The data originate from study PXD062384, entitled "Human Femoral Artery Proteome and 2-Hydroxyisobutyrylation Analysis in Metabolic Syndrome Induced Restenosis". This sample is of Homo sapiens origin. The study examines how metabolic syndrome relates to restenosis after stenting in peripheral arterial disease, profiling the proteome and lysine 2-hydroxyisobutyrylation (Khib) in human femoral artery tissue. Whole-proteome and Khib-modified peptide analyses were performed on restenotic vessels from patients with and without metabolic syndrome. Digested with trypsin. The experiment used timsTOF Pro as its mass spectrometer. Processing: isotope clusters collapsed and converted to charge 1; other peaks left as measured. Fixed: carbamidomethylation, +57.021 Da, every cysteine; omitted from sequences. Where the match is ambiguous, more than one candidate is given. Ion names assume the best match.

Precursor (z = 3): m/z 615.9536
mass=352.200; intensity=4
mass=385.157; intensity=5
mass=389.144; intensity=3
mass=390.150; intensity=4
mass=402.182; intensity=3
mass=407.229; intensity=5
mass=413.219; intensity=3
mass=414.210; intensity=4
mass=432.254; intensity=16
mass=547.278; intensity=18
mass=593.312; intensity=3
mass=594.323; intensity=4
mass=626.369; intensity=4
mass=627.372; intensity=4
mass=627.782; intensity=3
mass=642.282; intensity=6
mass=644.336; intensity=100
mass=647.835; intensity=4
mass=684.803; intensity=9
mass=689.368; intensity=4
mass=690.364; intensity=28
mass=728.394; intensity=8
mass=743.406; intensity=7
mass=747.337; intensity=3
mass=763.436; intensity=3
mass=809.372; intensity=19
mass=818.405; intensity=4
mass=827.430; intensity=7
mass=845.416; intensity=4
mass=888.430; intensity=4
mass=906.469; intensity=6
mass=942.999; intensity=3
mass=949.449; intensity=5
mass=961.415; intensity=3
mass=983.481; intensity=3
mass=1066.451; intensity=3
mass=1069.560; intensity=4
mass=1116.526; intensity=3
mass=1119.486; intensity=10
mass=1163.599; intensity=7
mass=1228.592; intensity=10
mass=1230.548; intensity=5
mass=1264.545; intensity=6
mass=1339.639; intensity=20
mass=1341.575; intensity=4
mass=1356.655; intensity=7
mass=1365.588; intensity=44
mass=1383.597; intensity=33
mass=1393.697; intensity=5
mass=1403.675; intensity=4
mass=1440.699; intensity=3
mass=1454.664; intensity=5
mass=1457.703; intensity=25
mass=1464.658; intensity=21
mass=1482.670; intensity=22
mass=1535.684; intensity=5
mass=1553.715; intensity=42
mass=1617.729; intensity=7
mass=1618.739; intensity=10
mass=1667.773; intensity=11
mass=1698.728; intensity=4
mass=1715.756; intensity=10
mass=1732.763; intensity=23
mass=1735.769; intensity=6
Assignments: 407.229: y_3; 593.312: y_4; 690.364: y_5; 827.430: y_6; 414.210: y_6(2+); 1228.592: y_9; 1356.655: y_10; 1457.703: y_11; 1617.729: y_12; 809.372: y_12(2+); 1732.763: y_13; 389.144: b_3; 626.369: y_5-CH4SO; 1339.639: y_10-NH3; 1393.697: y_11-CH4SO; 1440.699: y_11-NH3; 1715.756: y_13-NH3; 1535.684: b_12-NH3; 402.182: int(QCL); 1618.739: y_12 M+1
ID: LDCTQCLQHPWLM(ox)K (confidence 99%)
Molecular formula: C79H124N22O23S3 | Monoisotopic mass: 1844.8372 Da | Error: +1.0 ppm | Bond coverage: 9 of 13 | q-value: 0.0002